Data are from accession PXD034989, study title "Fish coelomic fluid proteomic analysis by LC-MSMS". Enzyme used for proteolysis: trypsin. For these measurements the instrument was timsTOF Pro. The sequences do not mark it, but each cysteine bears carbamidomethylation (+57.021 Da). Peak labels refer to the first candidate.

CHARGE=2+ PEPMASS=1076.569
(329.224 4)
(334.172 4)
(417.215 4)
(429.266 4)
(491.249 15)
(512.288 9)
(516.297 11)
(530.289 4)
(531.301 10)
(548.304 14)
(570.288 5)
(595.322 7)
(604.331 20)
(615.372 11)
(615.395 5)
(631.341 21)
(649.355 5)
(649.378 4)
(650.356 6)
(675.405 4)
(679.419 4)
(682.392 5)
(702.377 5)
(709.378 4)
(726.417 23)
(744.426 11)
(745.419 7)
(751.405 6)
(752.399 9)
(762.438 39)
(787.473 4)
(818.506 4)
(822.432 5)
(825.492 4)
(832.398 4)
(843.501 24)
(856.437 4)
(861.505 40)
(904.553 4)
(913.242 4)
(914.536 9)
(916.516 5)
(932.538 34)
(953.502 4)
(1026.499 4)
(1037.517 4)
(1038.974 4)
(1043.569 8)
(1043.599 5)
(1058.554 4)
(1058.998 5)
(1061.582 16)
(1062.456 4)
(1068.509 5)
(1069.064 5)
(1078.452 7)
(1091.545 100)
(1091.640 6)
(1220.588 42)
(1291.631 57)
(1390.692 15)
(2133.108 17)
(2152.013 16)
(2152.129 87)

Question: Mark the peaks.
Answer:
y4 491.249
y5 604.331
y6 751.405
y9 1091.545
y10 1220.588
y11 1291.631
y12 1390.692
y13++ 752.399
y17++ 953.502
b3 334.172
b5 548.304
b6 649.355
b7 762.438
b8 861.505
b9 932.538
b10 1061.582
b4-H2O 417.215
b5-H2O 530.289
b6-H2O 631.341
b7-H2O 744.426
b8-H2O 843.501
b9-H2O 914.536
b10-H2O 1043.569
a9 904.553
p 2152.129
internal-TLTL 429.266

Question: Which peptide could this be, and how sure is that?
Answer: FVSTLTLVAEPGWFITENK
Probability: 0.99